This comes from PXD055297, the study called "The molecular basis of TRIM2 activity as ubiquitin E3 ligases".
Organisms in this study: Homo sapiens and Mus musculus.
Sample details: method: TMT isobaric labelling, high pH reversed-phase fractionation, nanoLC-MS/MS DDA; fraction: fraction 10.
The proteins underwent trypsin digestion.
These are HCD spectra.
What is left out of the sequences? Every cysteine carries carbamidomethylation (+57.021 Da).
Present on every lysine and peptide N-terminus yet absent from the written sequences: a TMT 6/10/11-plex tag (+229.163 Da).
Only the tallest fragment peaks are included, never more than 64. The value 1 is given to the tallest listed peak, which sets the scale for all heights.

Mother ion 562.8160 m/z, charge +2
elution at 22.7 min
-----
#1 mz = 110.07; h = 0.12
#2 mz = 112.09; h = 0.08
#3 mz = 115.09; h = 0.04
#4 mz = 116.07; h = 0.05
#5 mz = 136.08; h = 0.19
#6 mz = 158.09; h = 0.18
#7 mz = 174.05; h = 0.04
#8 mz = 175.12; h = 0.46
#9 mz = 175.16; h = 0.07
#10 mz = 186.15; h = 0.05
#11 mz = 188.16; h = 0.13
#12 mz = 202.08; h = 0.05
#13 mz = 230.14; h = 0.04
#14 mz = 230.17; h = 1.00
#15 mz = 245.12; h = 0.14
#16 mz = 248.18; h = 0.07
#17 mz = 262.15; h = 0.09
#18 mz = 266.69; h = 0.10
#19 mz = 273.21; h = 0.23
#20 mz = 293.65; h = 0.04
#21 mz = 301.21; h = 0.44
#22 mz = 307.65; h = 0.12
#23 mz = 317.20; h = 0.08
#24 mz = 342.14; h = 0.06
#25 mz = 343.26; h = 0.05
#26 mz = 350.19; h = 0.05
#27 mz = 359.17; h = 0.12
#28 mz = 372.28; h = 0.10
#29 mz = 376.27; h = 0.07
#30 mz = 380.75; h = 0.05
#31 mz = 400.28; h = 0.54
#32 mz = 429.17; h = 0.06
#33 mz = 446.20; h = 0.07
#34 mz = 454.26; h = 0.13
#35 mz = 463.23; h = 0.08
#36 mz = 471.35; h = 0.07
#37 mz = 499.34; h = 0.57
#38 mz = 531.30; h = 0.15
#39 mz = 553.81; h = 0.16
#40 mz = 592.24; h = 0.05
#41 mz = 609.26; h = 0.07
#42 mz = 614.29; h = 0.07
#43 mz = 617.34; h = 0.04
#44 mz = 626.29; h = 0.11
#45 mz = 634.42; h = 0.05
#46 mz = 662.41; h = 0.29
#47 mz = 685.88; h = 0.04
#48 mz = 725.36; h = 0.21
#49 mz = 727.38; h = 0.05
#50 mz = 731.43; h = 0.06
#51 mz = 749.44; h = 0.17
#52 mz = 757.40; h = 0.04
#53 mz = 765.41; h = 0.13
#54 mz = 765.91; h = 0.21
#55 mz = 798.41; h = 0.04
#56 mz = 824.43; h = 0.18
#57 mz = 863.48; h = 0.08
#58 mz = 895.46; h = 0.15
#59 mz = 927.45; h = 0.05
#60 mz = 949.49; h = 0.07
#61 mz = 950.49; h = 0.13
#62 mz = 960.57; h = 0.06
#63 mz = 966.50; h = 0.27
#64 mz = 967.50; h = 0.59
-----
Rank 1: AVVYSNSR
Est. probability: 99%
Mods: only the fixed ones
Molecular formula: C46[13C]4H82N13[15N]O15
Calculated mass: 1123.6189 Da
Error: -1.3 ppm
Share of listed intensity explained: 62%
Backbone bonds with an ion: 7 of 7
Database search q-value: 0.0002
Taxon: Mus musculus
Precursor neutral mass: 1123.617 Da
Order taken from the database: none
Ion assignments: 230.17 whole tag | 499.34 b3 | 400.28 b2 | 175.12 y1 | 301.21 b1 | 662.41 b4 | 273.21 a1 | 725.36 y6 | 136.08 immonium Y | 824.43 y7 | 158.09 y1-NH3 | 749.44 b5 | 553.81 precursor-H2O++ | 245.12 y2-NH3 | 359.17 y3-NH3 | 626.29 y5 | 372.28 a2 | 262.15 y2 | 863.48 b6 | 112.09 immonium R-NH3 | 463.23 y4 | 471.35 a3 | 609.26 y5-NH3 | 446.20 y4-NH3 | 731.43 b5-H2O | 634.42 a4 | 202.08 internal SN